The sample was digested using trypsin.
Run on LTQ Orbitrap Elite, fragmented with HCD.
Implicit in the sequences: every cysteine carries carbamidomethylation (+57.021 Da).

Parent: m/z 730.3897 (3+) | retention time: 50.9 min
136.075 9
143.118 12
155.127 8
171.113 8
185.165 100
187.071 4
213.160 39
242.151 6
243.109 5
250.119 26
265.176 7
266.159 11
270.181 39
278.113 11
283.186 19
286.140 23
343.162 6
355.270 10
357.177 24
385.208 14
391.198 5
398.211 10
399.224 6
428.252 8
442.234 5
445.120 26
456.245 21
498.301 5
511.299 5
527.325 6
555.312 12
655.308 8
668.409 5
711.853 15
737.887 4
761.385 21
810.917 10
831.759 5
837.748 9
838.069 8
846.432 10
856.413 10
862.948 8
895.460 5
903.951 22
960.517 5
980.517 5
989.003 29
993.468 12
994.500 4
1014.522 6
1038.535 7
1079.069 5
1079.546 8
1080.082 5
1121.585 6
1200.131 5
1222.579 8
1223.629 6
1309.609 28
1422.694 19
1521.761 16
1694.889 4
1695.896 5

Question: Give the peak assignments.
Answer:
m/z 155.127: y1
m/z 283.186: y2
m/z 398.211: y3
m/z 511.299: y4
m/z 856.413: y7
m/z 993.468: y8
m/z 1222.579: y10
m/z 1309.609: y11
m/z 655.308: y11(2+)
m/z 1422.694: y12
m/z 711.853: y12(2+)
m/z 1521.761: y13
m/z 761.385: y13(2+)
m/z 810.917: y14(2+)
m/z 846.432: y15(2+)
m/z 903.951: y16(2+)
m/z 989.003: y18(2+)
m/z 1038.535: y19(2+)
m/z 213.160: b2
m/z 270.181: b3
m/z 265.176: y2-H2O
m/z 266.159: y2-NH3
m/z 185.165: a2
m/z 143.118: internal GI-CO
m/z 171.113: internal GI
m/z 187.071: internal DA
m/z 286.140: internal GID
m/z 357.177: internal IDQ
m/z 385.208: internal VGID
m/z 399.224: internal IDAV

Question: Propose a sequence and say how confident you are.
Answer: IVGIDAVVLSTQHSEEIDQK(+8) (confident)

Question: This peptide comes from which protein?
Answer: S-adenosylmethionine synthase (metK, P0A819), residues 178 to 197.